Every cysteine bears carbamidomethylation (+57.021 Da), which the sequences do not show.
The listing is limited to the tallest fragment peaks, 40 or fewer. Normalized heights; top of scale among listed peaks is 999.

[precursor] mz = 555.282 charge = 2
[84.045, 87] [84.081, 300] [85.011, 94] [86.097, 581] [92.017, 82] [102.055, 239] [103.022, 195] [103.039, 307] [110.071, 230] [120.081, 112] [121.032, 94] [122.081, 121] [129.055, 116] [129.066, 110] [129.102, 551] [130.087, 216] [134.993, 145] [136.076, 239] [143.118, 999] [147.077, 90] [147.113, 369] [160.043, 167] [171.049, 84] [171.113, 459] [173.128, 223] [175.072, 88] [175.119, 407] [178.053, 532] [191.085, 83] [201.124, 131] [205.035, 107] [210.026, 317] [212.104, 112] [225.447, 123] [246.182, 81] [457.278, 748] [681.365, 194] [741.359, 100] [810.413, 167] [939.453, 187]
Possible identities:
* GLEESHPNVK, 99%
Formula: C47H76N14O17
Explained intensity: 58%
Bonds covered: 6 of 9
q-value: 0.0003
Protein match: Protein SCP160 (SCP160, P06105)
Observed mass: 1108.549 Da
Marked peaks: y1 (147.11), y2 (246.18), y4 (457.28), y6 (681.37), y7 (810.41), y8 (939.45), b2 (171.11), y1-H2O (129.10), y1-NH3 (130.09), a2 (143.12), internal PN (212.10), imm. E-H2O (84.05), imm. K-NH3 (84.08), imm. L/I (86.10), imm. E (102.06), imm. H (110.07)

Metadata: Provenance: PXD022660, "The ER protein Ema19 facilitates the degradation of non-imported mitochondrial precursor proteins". The study's record names Chlamydomonas reinhardtii and Saccharomyces cerevisiae. enzyme=trypsin. The instrument used was Q Exactive HF. Peaks come from MaxQuant's processed lists, in which most multiply charged fragments are given as 1+.